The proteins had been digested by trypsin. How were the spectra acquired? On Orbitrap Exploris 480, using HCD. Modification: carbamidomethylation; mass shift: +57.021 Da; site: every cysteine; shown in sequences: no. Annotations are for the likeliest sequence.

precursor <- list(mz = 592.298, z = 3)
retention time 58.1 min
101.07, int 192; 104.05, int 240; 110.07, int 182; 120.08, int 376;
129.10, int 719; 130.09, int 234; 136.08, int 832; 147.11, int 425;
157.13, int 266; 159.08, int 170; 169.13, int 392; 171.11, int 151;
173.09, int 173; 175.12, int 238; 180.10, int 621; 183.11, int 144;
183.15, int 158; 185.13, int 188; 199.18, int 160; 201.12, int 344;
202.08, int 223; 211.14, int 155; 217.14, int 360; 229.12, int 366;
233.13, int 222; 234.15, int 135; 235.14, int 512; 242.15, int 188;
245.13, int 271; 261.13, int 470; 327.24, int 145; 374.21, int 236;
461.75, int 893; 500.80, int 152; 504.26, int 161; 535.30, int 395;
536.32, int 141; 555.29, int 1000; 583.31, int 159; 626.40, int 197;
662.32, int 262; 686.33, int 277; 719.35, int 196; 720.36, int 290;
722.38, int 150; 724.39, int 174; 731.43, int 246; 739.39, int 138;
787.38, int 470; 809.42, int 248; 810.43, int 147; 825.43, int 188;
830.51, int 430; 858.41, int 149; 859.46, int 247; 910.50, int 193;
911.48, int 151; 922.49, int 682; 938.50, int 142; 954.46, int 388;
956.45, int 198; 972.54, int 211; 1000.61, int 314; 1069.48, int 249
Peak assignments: 147.11 = y_1+ +K, 234.15 = y_2+ +S, 555.29 = y_5+ +PSH, 686.33 = y_6+ +M, 787.38 = y_7+ +T, 858.41 = y_8+ +A, 261.13 = b_2+ +LM(ox), 374.21 = b_3+ +L, 129.10 = y_1-H2O+, 130.09 = y_1-NH3+, 233.13 = a_2+, 104.05 = imm M, 110.07 = imm H
First choice: LM(ox)LLSAASNATMPSHSK (confidence 99%)
Mods: oxidation on M2; Chemical formula: C74H127N21O25S2; Bond coverage: 8 of 16; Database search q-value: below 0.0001; Precursor neutral mass: 1773.872 Da; Residues the ladder does not order: L1-M2, L4-N9, P13-H15